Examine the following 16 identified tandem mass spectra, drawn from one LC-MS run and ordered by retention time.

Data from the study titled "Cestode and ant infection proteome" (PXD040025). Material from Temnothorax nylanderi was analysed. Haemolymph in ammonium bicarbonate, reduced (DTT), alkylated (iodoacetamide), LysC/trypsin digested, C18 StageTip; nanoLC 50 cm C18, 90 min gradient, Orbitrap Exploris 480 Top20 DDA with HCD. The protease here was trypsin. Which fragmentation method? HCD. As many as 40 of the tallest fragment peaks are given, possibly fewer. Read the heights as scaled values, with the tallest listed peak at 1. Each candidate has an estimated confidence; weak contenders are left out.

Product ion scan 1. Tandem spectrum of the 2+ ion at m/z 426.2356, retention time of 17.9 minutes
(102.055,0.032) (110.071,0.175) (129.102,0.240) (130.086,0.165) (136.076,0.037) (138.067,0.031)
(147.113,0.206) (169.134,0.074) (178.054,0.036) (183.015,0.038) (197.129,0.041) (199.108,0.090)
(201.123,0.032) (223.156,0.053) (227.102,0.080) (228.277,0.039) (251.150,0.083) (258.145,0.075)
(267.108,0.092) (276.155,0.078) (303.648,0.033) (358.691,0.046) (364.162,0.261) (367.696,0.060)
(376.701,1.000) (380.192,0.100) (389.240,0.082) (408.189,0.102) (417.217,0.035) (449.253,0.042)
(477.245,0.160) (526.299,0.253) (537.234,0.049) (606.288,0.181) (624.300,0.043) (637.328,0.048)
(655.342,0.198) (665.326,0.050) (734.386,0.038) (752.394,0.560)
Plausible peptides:
1. VPEHIEK - 99%
Molecular formula: C38H62N10O12
Precursor mass error: +2.1 ppm
Peak assignments:
ion	m/z
y_6²⁺	376.701
y_6	752.394
int. PEH	364.162
y_4	526.299
y_1-H2O	129.102
y_1	147.113
y_5	655.342
int. PEHIE	606.288
immonium H	110.071
y_1-NH3	130.086
int. PEHI	477.245
int. EHI	380.192
int. EH	267.108
int. PE-CO	199.108
int. HI	251.150
y_3	389.240
int. PE	227.102
y_2	276.155
y_2-H2O	258.145
a_2	169.134
y_6-H2O²⁺	367.696
int. HI-CO	223.156
y_5-H2O	637.328
b_2	197.129
y_6-H2O	734.386
immonium E	102.055

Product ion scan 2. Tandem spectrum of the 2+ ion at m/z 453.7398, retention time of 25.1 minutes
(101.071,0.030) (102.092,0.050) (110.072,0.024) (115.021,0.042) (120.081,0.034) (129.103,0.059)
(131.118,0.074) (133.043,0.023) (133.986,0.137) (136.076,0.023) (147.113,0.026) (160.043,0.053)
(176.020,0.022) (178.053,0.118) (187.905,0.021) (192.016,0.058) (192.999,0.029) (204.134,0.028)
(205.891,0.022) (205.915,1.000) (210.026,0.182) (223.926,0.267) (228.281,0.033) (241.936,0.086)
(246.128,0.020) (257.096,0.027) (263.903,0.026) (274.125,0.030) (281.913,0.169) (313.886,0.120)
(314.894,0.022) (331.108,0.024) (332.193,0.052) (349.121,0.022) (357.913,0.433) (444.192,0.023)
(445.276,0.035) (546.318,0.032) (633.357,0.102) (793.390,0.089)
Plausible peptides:
1. IC(cam)STLQGK - 90%
Molecular formula: C37H67N11O13S
Precursor mass error: +1.1 ppm
Peak assignments:
ion	m/z
y_6	633.357
y_7	793.390
y_1-H2O	129.103
y_3	332.193
y_4	445.276
b_2	274.125
immonium Q	101.071
y_2	204.134
y_1	147.113
b_4-H2O	444.192
immonium C(cam)	133.043
a_2	246.128

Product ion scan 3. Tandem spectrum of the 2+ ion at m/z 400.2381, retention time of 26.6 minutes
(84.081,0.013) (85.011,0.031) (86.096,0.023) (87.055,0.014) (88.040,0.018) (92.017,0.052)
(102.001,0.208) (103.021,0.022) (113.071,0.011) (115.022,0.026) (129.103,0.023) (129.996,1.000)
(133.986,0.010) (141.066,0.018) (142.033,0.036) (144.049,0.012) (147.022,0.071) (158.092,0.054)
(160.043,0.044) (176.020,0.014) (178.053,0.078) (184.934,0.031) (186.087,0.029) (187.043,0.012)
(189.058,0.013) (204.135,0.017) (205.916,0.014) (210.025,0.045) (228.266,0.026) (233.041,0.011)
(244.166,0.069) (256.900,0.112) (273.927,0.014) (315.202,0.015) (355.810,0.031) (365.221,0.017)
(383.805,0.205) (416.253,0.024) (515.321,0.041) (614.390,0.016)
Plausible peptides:
1. NAVVTAPK - 90%
Molecular formula: C35H62N10O11
Precursor mass error: +2.1 ppm
Peak assignments:
ion	m/z
y_2	244.166
a_2	158.092
y_5	515.321
b_2	186.087
y_4	416.253
y_1-H2O	129.103
y_6	614.390
y_3	315.202
a_1	87.055
immonium K-NH3	84.081

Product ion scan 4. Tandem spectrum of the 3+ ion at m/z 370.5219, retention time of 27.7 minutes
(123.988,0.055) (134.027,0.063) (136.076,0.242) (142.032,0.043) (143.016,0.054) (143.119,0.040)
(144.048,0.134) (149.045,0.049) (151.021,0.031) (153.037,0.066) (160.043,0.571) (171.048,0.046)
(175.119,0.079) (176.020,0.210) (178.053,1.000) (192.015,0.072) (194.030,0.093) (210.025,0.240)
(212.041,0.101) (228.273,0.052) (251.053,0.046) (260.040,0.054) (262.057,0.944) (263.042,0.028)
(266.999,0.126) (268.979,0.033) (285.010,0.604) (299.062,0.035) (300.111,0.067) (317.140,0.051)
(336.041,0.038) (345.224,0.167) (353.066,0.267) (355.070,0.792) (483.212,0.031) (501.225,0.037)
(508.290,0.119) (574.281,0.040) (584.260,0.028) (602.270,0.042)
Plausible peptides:
1. C(cam)RPSTYGLR - 90%
Molecular formula: C46H76N16O14S
Precursor mass error: -0.8 ppm
Peak assignments:
ion	m/z
immonium Y	136.076
y_3	345.224
y_4	508.290
y_1	175.119
b_2-NH3	300.111
b_2	317.140
b_5	602.270
a_5	574.281
b_4	501.225
b_4-H2O	483.212
b_5-H2O	584.260

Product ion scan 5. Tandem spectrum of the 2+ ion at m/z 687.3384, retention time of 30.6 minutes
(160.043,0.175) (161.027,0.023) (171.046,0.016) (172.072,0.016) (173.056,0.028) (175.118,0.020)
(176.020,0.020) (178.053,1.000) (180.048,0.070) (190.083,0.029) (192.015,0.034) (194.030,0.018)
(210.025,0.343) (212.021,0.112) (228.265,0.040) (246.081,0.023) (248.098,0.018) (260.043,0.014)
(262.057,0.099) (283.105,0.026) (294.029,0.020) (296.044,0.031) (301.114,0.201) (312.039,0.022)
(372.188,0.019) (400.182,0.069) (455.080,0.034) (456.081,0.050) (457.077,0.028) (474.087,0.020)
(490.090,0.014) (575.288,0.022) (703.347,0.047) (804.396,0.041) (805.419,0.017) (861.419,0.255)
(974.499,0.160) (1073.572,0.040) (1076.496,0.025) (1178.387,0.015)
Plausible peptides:
1. DGQVIGTGAGQQSR - 90%
Molecular formula: C54H92N20O22
Precursor mass error: -5.3 ppm
Peak assignments:
ion	m/z
y_9	861.419
b_3	301.114
y_10	974.499
b_4	400.182
y_7	703.347
y_8	804.396
y_11	1073.572
b_2	173.056
b_3-H2O	283.105
y_5	575.288
y_1	175.118
a_4	372.188

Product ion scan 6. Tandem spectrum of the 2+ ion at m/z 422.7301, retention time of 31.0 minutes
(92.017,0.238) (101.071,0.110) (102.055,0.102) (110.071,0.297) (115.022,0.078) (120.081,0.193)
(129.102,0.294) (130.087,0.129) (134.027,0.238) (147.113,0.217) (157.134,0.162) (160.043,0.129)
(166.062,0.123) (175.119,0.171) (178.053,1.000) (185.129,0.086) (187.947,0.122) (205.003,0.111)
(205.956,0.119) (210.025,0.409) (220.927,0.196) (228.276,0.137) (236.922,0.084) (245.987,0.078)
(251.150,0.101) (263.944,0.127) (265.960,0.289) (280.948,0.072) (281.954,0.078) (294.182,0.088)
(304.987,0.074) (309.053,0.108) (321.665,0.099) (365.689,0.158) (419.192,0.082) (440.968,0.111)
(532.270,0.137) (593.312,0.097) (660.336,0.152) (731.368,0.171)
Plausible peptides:
1. LAQLEDR - 99%
Molecular formula: C35H61N11O13
Precursor mass error: +0.7 ppm
Peak assignments:
ion	m/z
y_1	175.119
y_6	731.368
a_2	157.134
y_5	660.336
y_4	532.270
immonium Q	101.071
immonium E	102.055
y_5-H2O²⁺	321.665
b_2	185.129
y_3	419.192

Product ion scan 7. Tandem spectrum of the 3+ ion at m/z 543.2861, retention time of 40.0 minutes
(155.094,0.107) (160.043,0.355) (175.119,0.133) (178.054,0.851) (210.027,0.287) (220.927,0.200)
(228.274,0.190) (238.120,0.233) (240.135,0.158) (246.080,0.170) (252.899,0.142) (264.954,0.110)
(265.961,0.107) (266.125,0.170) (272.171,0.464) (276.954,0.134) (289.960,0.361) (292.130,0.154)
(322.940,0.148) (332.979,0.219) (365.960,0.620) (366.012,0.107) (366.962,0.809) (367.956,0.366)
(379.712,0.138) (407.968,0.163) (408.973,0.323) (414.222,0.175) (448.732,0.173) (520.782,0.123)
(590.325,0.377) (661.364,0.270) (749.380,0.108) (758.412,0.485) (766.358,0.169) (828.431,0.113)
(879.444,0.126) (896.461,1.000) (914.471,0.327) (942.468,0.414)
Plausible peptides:
1. HQAVLAEINNHEPR - 90%
Molecular formula: C69H110N24O22
Precursor mass error: +8.5 ppm
Peak assignments:
ion	m/z
y_2	272.171
b_2	266.125
y_6	766.358
y_1	175.119
y_7	879.444

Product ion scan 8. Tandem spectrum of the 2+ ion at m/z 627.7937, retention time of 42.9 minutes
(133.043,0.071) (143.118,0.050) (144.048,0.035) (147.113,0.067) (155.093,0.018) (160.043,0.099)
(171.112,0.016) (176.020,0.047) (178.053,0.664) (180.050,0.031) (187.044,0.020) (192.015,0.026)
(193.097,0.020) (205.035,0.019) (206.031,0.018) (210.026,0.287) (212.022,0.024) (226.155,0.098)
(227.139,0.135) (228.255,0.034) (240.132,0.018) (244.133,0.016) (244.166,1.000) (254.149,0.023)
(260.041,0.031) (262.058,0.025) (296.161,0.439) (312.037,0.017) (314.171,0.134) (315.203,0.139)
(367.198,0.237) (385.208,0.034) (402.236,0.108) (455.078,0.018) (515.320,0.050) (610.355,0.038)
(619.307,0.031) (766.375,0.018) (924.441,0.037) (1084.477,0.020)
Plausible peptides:
1. GLC(cam)GTFTENQK - 90%
Molecular formula: C52H83N15O19S
Precursor mass error: +1.4 ppm
Peak assignments:
ion	m/z
immonium C(cam)	133.043
y_1	147.113
a_2	143.118
y_8	924.441
y_5	619.307
y_9	1084.477
y_6	766.375
b_2	171.112

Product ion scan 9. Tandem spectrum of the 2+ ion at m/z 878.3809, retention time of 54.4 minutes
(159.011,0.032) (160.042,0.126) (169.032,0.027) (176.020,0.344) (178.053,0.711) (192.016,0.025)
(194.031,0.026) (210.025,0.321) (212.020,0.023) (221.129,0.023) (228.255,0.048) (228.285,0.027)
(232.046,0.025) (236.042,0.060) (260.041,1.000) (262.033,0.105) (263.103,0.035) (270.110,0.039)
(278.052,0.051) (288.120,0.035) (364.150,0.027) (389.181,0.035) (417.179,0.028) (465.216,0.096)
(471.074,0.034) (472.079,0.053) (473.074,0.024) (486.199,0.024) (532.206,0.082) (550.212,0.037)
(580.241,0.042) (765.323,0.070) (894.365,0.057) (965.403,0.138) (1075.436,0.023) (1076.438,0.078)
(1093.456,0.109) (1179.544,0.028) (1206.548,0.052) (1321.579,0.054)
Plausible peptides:
1. EGTFDIQAENADGC(cam)TK - 99%
Molecular formula: C71H110N20O30S
Precursor mass error: +3.1 ppm
Peak assignments:
ion	m/z
y_9	965.403
y_10	1093.456
y_4	465.216
b_5-H2O	532.206
y_10-NH3	1076.438
y_7	765.323
y_8	894.365
y_12	1321.579
y_11	1206.548
y_5	580.241
b_3-H2O	270.110
b_5	550.212
b_3	288.120
b_4-H2O	417.179
int. TFD	364.150

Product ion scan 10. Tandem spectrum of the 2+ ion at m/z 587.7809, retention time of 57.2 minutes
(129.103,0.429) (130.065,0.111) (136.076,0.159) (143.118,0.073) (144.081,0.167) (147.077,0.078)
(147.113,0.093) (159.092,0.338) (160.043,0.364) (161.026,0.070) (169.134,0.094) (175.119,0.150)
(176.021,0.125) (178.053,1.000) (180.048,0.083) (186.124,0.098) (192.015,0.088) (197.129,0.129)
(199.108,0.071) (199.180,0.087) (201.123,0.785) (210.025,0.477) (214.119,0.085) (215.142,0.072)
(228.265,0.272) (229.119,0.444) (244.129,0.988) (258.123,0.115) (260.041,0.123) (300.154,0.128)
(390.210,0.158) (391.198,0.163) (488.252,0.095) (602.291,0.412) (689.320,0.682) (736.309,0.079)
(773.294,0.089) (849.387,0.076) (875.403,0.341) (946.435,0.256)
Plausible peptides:
1. DIAWSPDSQR - 99%
Molecular formula: C50H75N15O18
Precursor mass error: +4.9 ppm
Peak assignments:
ion	m/z
a_2	201.123
y_6	689.320
b_2	229.119
y_5	602.291
y_7	875.403
immonium W	159.092
y_8	946.435
y_3	390.210
y_1	175.119
b_3	300.154

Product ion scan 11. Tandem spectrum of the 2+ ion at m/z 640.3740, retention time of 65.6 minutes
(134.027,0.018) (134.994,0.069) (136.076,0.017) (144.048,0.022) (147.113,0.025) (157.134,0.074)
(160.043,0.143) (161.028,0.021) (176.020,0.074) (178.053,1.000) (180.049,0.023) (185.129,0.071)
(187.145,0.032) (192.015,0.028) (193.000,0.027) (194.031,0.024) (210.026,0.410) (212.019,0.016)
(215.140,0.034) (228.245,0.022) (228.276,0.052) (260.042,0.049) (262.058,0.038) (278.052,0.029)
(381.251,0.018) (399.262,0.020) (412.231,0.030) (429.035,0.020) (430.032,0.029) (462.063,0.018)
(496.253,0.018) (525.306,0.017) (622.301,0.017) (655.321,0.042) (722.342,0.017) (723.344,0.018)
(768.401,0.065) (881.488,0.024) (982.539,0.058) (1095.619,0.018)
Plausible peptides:
1. ALLTLINEHQK - 99%
Molecular formula: C57H98N16O17
Precursor mass error: +3.0 ppm
Peak assignments:
ion	m/z
a_2	157.134
b_2	185.129
y_6	768.401
y_8	982.539
y_5	655.321
y_3	412.231
y_1	147.113
y_7	881.488
b_4	399.262
b_4-H2O	381.251
y_9	1095.619

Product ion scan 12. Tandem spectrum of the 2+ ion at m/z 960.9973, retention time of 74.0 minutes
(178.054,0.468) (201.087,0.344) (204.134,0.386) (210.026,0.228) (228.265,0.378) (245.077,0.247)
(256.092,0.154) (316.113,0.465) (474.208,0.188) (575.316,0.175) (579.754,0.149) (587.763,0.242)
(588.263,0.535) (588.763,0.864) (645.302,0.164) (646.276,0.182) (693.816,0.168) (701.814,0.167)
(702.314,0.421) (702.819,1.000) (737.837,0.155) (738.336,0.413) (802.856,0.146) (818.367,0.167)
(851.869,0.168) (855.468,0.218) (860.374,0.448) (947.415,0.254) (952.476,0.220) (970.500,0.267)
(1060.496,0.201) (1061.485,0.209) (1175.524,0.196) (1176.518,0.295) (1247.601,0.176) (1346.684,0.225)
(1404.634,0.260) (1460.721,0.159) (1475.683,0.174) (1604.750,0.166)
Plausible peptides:
1. RAEISNAIDNYVNGSIGK - 90%
Molecular formula: C81H133N25O29
Precursor mass error: +5.2 ppm
Peak assignments:
ion	m/z
y_2	204.134
b_9	970.500
b_12	1346.684
p-NH3²⁺	952.476
b_8	855.468
b_11	1247.601
y_6	575.316
b_15	1604.750
b_13	1460.721

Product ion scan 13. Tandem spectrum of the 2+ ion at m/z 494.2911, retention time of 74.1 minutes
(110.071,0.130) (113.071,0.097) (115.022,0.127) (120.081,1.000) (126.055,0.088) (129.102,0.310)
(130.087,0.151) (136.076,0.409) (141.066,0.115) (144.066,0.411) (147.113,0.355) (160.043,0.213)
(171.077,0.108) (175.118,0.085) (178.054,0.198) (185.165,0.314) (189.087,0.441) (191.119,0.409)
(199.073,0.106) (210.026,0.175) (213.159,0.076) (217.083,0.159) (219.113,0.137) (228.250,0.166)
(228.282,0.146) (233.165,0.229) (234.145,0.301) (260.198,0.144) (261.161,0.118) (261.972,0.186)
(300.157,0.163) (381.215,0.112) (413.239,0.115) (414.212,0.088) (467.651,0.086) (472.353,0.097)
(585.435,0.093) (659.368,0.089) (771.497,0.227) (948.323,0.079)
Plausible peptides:
1. DTGEILVIK - 99%
Molecular formula: C44H78N10O15
Precursor mass error: +2.9 ppm
Peak assignments:
ion	m/z
a_2	189.087
y_1	147.113
y_1-H2O	129.102
y_7	771.497
int. GEI	300.157
b_2	217.083
y_1-NH3	130.087
y_2	260.198
int. GEIL	413.239
b_2-H2O	199.073
y_4	472.353
y_5	585.435

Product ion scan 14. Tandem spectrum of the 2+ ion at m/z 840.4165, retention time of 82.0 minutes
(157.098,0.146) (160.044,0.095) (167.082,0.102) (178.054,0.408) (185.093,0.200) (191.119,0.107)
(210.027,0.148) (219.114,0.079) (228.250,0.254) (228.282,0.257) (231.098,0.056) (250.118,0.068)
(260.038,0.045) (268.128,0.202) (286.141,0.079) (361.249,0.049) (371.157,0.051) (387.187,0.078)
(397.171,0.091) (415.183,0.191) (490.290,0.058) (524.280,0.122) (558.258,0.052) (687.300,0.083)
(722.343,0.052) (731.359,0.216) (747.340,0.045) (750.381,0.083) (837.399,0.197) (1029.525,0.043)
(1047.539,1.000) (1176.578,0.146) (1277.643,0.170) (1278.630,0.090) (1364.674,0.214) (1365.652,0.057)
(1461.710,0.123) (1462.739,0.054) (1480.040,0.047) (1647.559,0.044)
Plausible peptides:
1. FAPSTEPLSMEETLK - 99%
Molecular formula: C74H118N16O26S
Precursor mass error: +3.6 ppm
Peak assignments:
ion	m/z
y_9	1047.539
y_13²⁺	731.359
y_12	1364.674
int. PST-H2O	268.128
int. PS	185.093
y_7	837.399
int. PSTE	415.183
y_11	1277.643
y_10	1176.578
int. PS-CO	157.098
y_13	1461.710
y_9²⁺	524.280
a_2	191.119
int. PS-H2O	167.082
y_6	750.381
b_2	219.114
int. PST	286.141
y_4	490.290
int. TE	231.098
y_13-H2O²⁺	722.343
y_3	361.249
y_9-H2O	1029.525

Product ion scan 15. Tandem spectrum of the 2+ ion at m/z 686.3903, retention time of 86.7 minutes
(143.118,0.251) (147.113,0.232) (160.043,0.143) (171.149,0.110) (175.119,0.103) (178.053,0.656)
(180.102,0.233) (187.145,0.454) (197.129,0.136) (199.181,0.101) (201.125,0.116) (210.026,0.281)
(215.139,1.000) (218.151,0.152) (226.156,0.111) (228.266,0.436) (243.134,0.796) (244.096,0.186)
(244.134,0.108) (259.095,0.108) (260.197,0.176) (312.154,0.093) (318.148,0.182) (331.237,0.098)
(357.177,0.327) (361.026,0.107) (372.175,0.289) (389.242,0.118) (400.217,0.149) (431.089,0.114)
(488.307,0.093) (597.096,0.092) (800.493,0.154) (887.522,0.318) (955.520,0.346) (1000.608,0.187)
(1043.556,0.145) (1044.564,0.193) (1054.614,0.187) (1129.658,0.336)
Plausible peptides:
1. IEELSAQLVELK - 99%
Molecular formula: C61H106N14O21
Precursor mass error: +0.3 ppm
Peak assignments:
ion	m/z
a_2	215.139
b_2	243.134
y_10	1129.658
y_8	887.522
b_3	372.175
y_1	147.113
y_9	1000.608
y_2	260.197
y_7	800.493
int. LSAQ	400.217
y_3	389.242
y_4	488.307

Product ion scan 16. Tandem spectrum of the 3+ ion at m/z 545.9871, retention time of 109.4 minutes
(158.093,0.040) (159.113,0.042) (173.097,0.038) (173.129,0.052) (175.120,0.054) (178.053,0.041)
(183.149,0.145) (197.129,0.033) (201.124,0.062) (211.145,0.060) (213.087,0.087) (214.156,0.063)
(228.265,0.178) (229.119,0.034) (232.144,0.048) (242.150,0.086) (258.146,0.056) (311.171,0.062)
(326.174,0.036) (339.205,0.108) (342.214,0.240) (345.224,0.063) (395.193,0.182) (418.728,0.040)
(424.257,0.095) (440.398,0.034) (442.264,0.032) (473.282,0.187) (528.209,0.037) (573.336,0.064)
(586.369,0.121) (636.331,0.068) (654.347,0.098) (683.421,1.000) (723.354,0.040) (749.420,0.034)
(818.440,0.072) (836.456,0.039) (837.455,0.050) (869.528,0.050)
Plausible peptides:
1. QISLPDLSVPLQLGR - 99%
Molecular formula: C73H126N20O22
Precursor mass error: +2.4 ppm
Peak assignments:
ion	m/z
y_6	683.421
y_6²⁺	342.214
y_4	473.282
int. LP-CO	183.149
y_5	586.369
int. PLQ	339.205
b_6	654.347
b_4-H2O	424.257
int. PD	213.087
b_2	242.150
b_6-H2O	636.331
a_2	214.156
y_3	345.224
int. IS	201.124
b_3-H2O	311.171
int. LP	211.145
y_1	175.120
int. IS-CO	173.129
y_8	869.528
y_2	232.144
y_1-NH3	158.093
b_8-H2O	836.456
int. LPD	326.174
int. DL	229.119
b_7-H2O	749.420
int. VP	197.129
b_4	442.264